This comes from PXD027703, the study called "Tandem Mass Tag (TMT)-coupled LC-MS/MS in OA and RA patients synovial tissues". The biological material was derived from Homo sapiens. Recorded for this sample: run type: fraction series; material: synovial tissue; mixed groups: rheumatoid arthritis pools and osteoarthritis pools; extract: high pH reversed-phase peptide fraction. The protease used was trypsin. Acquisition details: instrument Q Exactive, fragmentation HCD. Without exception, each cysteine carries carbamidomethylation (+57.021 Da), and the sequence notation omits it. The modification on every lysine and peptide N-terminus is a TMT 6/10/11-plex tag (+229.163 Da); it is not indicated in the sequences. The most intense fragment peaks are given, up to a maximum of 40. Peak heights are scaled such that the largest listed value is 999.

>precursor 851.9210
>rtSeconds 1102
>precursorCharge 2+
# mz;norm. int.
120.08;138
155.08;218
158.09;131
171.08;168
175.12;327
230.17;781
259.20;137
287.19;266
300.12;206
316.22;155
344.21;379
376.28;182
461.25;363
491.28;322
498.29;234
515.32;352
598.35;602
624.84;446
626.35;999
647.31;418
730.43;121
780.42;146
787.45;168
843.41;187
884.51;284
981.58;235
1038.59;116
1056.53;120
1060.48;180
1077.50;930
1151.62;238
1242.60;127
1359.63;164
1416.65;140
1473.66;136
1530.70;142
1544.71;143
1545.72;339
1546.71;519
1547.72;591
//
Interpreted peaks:
- 175.12: y1 +R
- 461.25: y4 +QGT
- 647.31: y6 +GE
- 1077.50: y10
- 1359.63: y13 +PGQ
- 1416.65: y14 +G
- 287.19: b1 +G
- 344.21: b2 +G
- 498.29: b4 +PG
- 626.35: b5 +Q
- 780.42: b7 +PG
- 1056.53: b9 +FE
- 1242.60: b11 +GE
- 158.09: y1-NH3
- 1060.48: y10-NH3
- 259.20: a1
- 316.22: a2
- 598.35: a5
- 843.41: precursor-NH3^2
- 155.08: GP internal
- 120.08: Imm-F
- 230.17: whole tag
Proposed sequence: GGPGQPGFEGEQGTR - 99%
Modifications: only the fixed ones
Theoretical neutral mass: 1701.8274 Da
Intensity explained: 60%
From protein: Collagen alpha-3(VI) chain (COL6A3, P12111)
Location: 2213-2227
Protein's organism: Homo sapiens
Measured neutral mass: 1701.827 Da
Order taken from the database: P3-G4, P6-G7, F8-E9, G10-E11, Q12-T14